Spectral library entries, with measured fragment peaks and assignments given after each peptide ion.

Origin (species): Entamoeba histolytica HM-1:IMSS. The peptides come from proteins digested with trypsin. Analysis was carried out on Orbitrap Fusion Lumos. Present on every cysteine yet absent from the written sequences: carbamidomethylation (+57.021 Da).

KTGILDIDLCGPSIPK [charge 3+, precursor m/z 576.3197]
    157.133   5.0
    167.081   5.0
    175.119   4.6
    185.165   5.8
    199.181   4.5
    201.124   19.7 <int(SI)>
    207.113   4.1
    215.139   4.2
    221.085   7.6
    224.103   9.0 <int(GPS-18)>
    226.155   12.1 <y2-18>
    229.118   19.2 <int(LD)>
    239.095   8.8
    242.114   6.1 <int(GPS)>
    244.166   100.0 <y2>
    244.213   25.5
    249.160   6.4
    271.171   6.2 <y5^2>
    280.165   4.2
    285.010   7.8
    288.203   4.3
    291.166   9.1 <y6-17^2>
    299.061   6.8
    300.203   14.4
    309.192   5.0
    314.218   4.0
    322.106   4.4
    327.203   5.4
    337.187   6.0
    344.145   7.0 <int(DID)>
    355.070   32.2
    379.698   6.0 <y7^2>
    384.134   11.1
    389.120   7.0
    400.256   11.7 <b4>
    402.144   4.3 <int(CGPS)>
    418.997   4.3
    443.263   8.3
    457.231   5.5 <int(LDID)>
    469.223   6.6
    472.646   4.2
    478.650   11.2
    485.344   4.9 <a5>
    487.234   7.3
    497.218   18.5
    500.273   5.5
    505.208   8.8
    511.212   4.7
    513.341   11.8 <b5>
    515.230   7.1
    539.207   7.0
    541.334   17.8 <y5>
    598.356   52.4 <y6>
    610.356   5.2 <b6-18>
    628.367   53.5 <b6>
    730.369   9.6
    741.449   15.3 <b7>
    758.386   46.0 <y7>
    829.437   5.5
    838.470   5.7 <b8-18>
    856.477   70.5 <b8>
    871.468   10.8 <y8>
    969.563   10.6 <b9>
    986.491   9.0 <y9>
Probability correct: 0.99

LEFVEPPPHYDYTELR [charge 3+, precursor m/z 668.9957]
    159.091   7.3
    166.061   4.2
    167.118   6.0 <int(PP-28)>
    173.129   4.4
    175.119   15.6 <y1>
    181.097   7.0
    185.165   5.6
    195.113   7.4 <int(PP)>
    197.128   15.5
    199.108   11.6 <int(EP-28)>
    201.123   12.1 <int(VE-28)>
    209.092   7.9 <int(EP-18)>
    215.067   4.8
    215.139   70.1 <a2>
    219.149   44.6 <int(FV-28)>
    225.123   4.1 <b2-18>
    227.103   7.1 <int(EP)>
    229.118   11.3 <int(VE)>
    235.120   10.0 <int(PH)>
    237.123   7.1
    243.134   76.2 <b2>
    244.213   42.0
    245.077   6.1
    246.181   4.6
    247.144   19.7 <int(FV)>
    249.123   7.0 <int(EF-28)>
    267.116   4.1
    277.118   11.5 <int(EF)>
    288.203   24.9 <y2>
    300.203   19.6
    344.109   4.7
    358.177   4.9 <int(EFV-18)>
    362.223   4.4
    376.185   7.4 <int(EFV)>
    386.211   7.0
    390.203   21.0 <b3>
    410.171   4.4
    489.269   10.2 <b4>
    503.266   17.0
    548.756   23.4 <y8^2>
    559.808   6.0
    588.275   6.4 <y9-18^2>
    597.283   29.7 <y9^2>
    601.369   4.1
    618.254   4.4
    645.809   100.0 <y10^2>
    647.598   5.5
    655.342   7.7
    674.360   5.5
    681.355   16.6 <y5>
    694.335   95.3 <y11^2>
    702.293   4.5
    703.296   5.4
    749.851   39.6 <y12-18^2>
    783.403   6.5
    796.381   11.8 <y6>
    816.300   6.5
    871.455   5.4
    959.445   25.7 <y7>
    1096.504   12.8 <y8>
    1112.459   6.5
    1193.557   49.4 <y9>
    1290.610   32.7 <y10>
    1387.662   20.3 <y11>
Probability correct: 0.99

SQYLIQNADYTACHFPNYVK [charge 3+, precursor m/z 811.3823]
    175.119   2.4
    181.061   18.8
    186.087   3.6 <int(NA)>
    188.103   3.8 <a2>
    198.087   3.7 <b2-18>
    199.071   7.4 <b2-17>
    199.180   5.4
    212.103   2.4 <int(PN)>
    216.098   100.0 <b2>
    226.082   3.3
    242.150   9.3 <int(IQ)>
    243.109   5.8 <int(QN)>
    246.181   7.4 <y2>
    249.160   14.4 <int(YL-28)>
    277.155   16.9 <int(YL)>
    297.119   2.6
    314.146   2.9 <int(QNA)>
    326.113   3.9
    334.140   3.5
    356.193   3.3 <int(IQN)>
    362.134   5.4 <b3-17>
    375.166   4.9 <int(PNY)>
    379.161   48.4 <b3>
    390.237   2.3 <int(YLI)>
    409.245   4.4 <y3>
    411.162   2.2
    412.145   5.0
    429.173   3.1 <int(QNAD)>
    464.250   4.1 <a4>
    474.235   5.4 <b4-18>
    475.215   2.4 <b4-17>
    492.245   12.3 <b4>
    523.286   3.2 <y4>
    618.793   2.3 <y10^2>
    620.340   31.0 <y5>
    700.327   5.3 <y11^2>
    757.840   2.8 <y12^2>
    758.345   3.1 <y12^2 iso1>
    767.408   13.2 <y6>
    793.358   4.2 <y13^2>
    850.380   9.7 <y14^2>
    896.894   2.4
    897.391   3.0
    904.466   7.9 <y7>
    905.385   5.4
    905.898   19.1 <y15-17^2>
    914.408   8.7 <y15^2>
    970.950   9.1 <y16^2>
    971.452   11.8 <y16^2 iso1>
    1027.491   3.1 <y17^2>
    1027.994   4.3 <y17^2 iso1>
    1064.498   8.9 <y8>
    1080.416   3.6
    1109.024   3.4 <y18^2>
    1109.526   5.7 <y18^2 iso1>
    1135.533   10.5 <y9>
    1191.459   2.5
    1236.582   11.6 <y10>
    1321.562   2.6
    1399.644   9.4 <y11>
    1514.670   10.0 <y12>
    1585.713   6.5 <y13>
    1682.715   2.2 <y14-17>
    1699.753   9.5 <y14>
Probability correct: 0.99

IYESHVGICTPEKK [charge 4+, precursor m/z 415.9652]
    171.076   12.1
    171.113   10.2
    173.128   28.0
    175.119   32.6
    183.112   10.6
    183.149   10.0
    199.107   14.4
    200.139   18.6
    201.123   14.5
    215.139   9.3
    221.145   44.8
    223.108   17.1
    225.098   39.4
    227.103   27.0
    240.134   15.9
    244.213   70.8
    246.180   9.9
    249.160   40.0 <a2>
    251.156   23.2 <y4^2>
    265.118   44.9
    275.208   51.4 <y2>
    289.157   12.5
    293.114   15.1
    300.203   45.9
    318.670   10.7
    324.165   11.5 <int(SHV)>
    336.130   17.0 <int(ESH-18)>
    344.977   34.9
    345.977   56.7
    346.974   9.8
    354.140   19.5 <int(ESH)>
    355.198   26.0 <int(PEK)>
    373.207   9.9
    374.688   10.0
    378.179   17.0
    379.694   12.5
    383.201   14.3
    386.238   11.3 <y3-18>
    397.291   16.9
    399.235   9.6
    404.250   10.2 <y3>
    453.208   9.7 <int(ESHV)>
    489.208   10.4
    492.218   13.5
    501.304   100.0 <y4>
    508.808   11.2
    510.232   14.7
    517.204   17.2 <int(YESH)>
    566.763   12.2
    580.307   11.3
    584.807   9.7 <y10^2>
    602.351   33.5 <y5>
    604.280   13.2
    616.269   14.7
    623.315   15.2
    628.326   21.9 <y11^2>
    636.334   13.8
    673.293   29.0
    692.845   18.8 <y12^2>
    719.310   21.4
    762.380   33.3 <y6>
    786.376   32.4 <b7>
    932.486   35.0 <y8>
    1031.554   21.7 <y9>
Probability correct: 0.99